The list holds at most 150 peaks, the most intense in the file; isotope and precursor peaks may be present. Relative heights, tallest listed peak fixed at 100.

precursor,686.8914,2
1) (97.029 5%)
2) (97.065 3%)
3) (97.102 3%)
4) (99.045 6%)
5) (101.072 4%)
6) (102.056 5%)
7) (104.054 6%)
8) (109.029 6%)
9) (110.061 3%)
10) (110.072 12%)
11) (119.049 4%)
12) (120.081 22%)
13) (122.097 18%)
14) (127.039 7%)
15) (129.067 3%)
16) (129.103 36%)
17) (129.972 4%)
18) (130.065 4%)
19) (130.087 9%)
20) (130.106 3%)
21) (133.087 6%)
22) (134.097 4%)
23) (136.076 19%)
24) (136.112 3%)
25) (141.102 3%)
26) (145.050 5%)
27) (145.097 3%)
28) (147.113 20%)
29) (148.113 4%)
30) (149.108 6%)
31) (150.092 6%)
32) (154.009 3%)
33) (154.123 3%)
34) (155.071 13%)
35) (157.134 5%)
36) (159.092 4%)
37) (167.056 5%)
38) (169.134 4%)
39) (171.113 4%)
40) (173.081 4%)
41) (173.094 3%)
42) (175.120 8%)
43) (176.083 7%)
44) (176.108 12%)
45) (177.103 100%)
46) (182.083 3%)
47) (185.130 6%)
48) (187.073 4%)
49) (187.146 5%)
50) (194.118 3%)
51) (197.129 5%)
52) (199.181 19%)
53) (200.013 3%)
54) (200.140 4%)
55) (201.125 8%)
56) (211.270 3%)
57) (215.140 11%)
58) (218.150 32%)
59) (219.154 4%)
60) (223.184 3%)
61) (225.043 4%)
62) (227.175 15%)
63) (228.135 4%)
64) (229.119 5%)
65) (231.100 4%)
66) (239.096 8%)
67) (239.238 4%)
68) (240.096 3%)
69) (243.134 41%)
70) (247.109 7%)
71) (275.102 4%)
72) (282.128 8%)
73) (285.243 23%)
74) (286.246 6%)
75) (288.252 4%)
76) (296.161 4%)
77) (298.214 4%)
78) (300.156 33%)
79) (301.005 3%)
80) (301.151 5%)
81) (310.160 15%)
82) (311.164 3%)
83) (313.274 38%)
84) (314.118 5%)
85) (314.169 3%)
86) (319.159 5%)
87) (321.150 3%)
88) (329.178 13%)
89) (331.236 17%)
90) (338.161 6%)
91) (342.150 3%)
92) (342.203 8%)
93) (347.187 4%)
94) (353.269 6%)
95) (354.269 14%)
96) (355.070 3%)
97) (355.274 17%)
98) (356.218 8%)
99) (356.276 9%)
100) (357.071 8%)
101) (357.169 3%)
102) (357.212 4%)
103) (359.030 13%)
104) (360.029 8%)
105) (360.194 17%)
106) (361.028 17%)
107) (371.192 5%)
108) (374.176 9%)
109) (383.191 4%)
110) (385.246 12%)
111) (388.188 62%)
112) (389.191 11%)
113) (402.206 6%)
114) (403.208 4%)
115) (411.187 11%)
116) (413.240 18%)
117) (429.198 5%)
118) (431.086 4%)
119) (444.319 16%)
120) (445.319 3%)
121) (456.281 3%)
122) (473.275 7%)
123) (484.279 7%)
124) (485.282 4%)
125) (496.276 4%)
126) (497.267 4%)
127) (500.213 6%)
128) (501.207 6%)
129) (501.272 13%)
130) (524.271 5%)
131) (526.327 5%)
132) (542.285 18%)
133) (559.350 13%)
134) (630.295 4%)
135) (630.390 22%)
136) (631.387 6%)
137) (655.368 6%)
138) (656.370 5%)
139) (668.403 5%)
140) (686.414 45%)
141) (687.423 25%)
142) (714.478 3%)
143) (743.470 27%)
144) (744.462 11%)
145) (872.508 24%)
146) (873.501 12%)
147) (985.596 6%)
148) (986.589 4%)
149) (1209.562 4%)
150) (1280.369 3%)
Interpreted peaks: b3 at 388.19, y1-H2O at 129.10, internal LAD at 300.16, y2 at 218.15, y7 at 743.47, y8 at 872.51, y6 at 630.39, y1 at 147.11, imm(Y) at 136.08, internal LADL at 413.24, y3 at 331.24, a3 at 360.19, y4 at 444.32, b4 at 501.27, y5 at 559.35, b3 iso1 at 389.19, y1-NH3 at 130.09, internal LLE at 356.22, y2-NH3 at 201.13, internal DLL at 342.20, a2 at 247.11, a4 at 473.28, y9 at 985.60, imm(E) at 102.06, internal ELAD at 429.20, internal ELA-H2O at 296.16, y2-H2O at 200.14, y2 iso1 at 219.15, internal LLA at 298.21, b2 at 275.10, imm(Q) at 101.07, y4 iso1 at 445.32, internal ELA at 314.17
Likeliest peptide: [Gln->pyro-Glu]-QYLLELADLLAK 99%
Matched intensity: 33%; Bonds covered: 10 of 11; From protein: DUF4112 domain-containing protein (NITMOv2_1185, A0A0K2G9S6); Residues: 20-31; Neutral mass: 1371.768 Da; Order taken from the database: Q1-Y2

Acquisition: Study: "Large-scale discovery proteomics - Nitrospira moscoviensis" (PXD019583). Organism: Nitrospira moscoviensis. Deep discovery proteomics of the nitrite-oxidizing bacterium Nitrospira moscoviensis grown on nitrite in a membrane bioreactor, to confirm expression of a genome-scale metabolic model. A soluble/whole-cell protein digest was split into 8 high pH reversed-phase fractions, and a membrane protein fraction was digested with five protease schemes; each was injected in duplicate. The sample: strain: M-1; genome: NZ_CP011801.1; material: cells; medium: NOB mineral salts medium with nitrite; setting: membrane bioreactor, steady state; extract: membrane protein fraction (DDM solubilised). Digestion was done with trypsin. Which instrument? Q Exactive.